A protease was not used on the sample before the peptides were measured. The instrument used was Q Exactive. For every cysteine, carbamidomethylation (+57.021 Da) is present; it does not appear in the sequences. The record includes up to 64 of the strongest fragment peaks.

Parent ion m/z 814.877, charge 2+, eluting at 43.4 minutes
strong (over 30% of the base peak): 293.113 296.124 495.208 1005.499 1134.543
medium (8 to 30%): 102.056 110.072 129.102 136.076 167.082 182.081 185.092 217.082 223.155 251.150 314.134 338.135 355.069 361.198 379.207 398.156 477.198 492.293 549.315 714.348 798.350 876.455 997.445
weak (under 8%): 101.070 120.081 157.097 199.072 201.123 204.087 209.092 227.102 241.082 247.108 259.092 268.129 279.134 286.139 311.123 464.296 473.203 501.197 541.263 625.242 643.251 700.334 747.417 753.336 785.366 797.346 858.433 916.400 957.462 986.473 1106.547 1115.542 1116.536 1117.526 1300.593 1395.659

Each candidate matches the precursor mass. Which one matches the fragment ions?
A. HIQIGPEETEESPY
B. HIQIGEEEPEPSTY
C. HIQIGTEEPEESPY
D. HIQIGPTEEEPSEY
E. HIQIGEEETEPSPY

D
The number of matched b and y ions is 9 for A, 5 for B, 9 for C, 12 for D and 6 for E.

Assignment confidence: 99%
Annotated peaks: 182.08 [y1], 311.12 [y2], 398.16 [y3], 495.21 [y4], 251.15 [b2], 379.21 [b3], 492.29 [b4], 549.32 [b5], 747.42 [b7], 876.46 [b8], 1005.50 [b9], 1134.54 [b10], 293.11 [y2-H2O], 477.20 [y4-H2O], 361.20 [b3-H2O], 1116.54 [b10-H2O], 1117.53 [b10-NH3], 223.16 [a2], 464.30 [a4], 1106.55 [a10], 157.10 [int(PS-CO)], 167.08 [int(PS-H2O)], 185.09 [int(PS)], 199.07 [int(SE-H2O)], 209.09 [int(EP-H2O)], 217.08 [int(SE)], 227.10 [int(EP)], 241.08 [int(EE-H2O)], 259.09 [int(EE)], 296.12 [int(EPS-H2O)], 314.13 [int(EPS)], 101.07 [immonium Q], 102.06 [immonium E], 110.07 [immonium H], 136.08 [immonium Y]